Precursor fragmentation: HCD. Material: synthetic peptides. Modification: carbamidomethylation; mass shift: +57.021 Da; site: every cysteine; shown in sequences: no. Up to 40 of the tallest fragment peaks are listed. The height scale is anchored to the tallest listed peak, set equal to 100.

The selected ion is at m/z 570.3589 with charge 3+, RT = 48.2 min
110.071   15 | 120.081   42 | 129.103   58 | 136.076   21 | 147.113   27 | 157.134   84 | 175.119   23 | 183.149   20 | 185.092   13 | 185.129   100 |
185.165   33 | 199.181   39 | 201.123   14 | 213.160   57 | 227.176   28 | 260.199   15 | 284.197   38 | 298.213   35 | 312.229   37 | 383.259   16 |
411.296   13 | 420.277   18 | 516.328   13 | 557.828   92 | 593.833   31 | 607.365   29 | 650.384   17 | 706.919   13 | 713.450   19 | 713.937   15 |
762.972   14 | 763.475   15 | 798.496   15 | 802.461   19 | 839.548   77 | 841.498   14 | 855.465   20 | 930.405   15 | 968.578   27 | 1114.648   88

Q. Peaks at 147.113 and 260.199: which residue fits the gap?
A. The gap is 113.086, which matches leucine or isoleucine (L/I), residue mass 113.084.

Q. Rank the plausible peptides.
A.
1. IAVLVVPSKDLSQVLK (confidence 0.99)

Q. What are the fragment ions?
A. y1 147.113 | y2 260.199 | y7 802.461 | y10 1114.648 | y10^2 557.828 | y11^2 607.365 | y14^2 762.972 | y15^2 798.496 | b2 185.129 | b3 284.197 | y1-18 129.103 | a2 157.134 | PS internal 185.092 | VL-28 internal 185.165 | LS internal 201.123 | VL internal 213.160 | VLV internal 312.229 | VLVV internal 411.296 | y14^2 iso1 763.475

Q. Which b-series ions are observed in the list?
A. b2 and b3.